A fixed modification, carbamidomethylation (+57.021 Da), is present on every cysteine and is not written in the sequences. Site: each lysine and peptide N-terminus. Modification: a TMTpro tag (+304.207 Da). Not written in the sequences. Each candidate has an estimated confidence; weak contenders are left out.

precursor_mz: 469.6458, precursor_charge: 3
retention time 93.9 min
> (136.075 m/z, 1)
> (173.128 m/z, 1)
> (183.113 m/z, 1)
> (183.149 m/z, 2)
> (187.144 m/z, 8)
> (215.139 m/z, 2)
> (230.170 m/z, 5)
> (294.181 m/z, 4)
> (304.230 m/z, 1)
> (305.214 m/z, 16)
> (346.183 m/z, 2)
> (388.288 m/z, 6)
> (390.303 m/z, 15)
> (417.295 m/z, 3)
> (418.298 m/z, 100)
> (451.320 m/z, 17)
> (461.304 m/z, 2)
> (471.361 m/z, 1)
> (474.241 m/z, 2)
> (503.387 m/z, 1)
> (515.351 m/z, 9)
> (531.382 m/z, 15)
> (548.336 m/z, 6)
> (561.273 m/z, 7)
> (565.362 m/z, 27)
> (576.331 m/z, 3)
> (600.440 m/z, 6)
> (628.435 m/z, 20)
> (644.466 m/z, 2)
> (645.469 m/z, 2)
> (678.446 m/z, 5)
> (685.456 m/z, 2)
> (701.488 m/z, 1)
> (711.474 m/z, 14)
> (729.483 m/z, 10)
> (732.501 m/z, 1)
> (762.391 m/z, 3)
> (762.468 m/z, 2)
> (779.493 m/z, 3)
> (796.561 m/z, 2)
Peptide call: LPITLNK [moderate, 70%]; IPLTINK [very weak, 30%]
Leucine and isoleucine cannot be told apart here.
Precursor neutral mass: 1405.916 Da
Assigned peaks (top candidate): int. IT-28 at 187.144; int. IT at 215.139; tag ion at 305.214; a1 at 390.303; b1 at 418.298; y1 at 451.320; b2 at 515.351; y2-17 at 548.336; y2 at 565.362; a3 at 600.440; b3 at 628.435; y3 at 678.446; a4 at 701.488; b4-18 at 711.474; b4 at 729.483; y4-17 at 762.468; y4 at 779.493
Likely also present: LLISLSQGNR [z=3] - y3 at 346.183; y4 at 474.241; b2 at 531.382; y5 at 561.273; b3 at 644.466

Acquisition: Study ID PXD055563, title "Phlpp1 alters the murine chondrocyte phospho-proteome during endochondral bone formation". Species sampled: Mus musculus. The digest was prepared with trypsin. Spectra were acquired on Orbitrap Fusion Lumos.